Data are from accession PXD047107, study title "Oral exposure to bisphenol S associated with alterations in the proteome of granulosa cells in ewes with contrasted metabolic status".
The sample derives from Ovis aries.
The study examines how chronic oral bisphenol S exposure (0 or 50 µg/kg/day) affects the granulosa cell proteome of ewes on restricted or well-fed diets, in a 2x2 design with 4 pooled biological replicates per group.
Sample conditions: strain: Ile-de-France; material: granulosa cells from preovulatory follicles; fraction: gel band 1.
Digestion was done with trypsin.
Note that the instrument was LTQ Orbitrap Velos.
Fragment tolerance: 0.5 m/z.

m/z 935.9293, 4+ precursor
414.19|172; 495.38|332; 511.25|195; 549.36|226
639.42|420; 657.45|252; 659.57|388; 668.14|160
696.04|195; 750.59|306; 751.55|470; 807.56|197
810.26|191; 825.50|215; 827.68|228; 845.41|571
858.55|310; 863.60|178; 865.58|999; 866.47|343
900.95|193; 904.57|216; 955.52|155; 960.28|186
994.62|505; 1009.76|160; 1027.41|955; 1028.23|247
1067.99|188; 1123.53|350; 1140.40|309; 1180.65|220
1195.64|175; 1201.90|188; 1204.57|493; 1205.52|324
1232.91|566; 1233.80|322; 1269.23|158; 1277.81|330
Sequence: ADDKVQPGEQC(cam)LYILHANPEQGPGEEDSNC(pam)VTR
Probability correct: 35%
Alternatives: none of these, 65%
Precursor neutral mass: 3739.688 Da
Peaks accounted for:
y4	549.36
y6	750.59
y7	865.58
y8	994.62
y9	1123.53
y10	1180.65
y11	1277.81
y12²⁺	668.14
b6	657.45
b18²⁺	1027.41
b20²⁺	1140.40
b21²⁺	1204.57
b22²⁺	1232.91
b6-H2O or y11²⁺	639.42
y7+i	866.47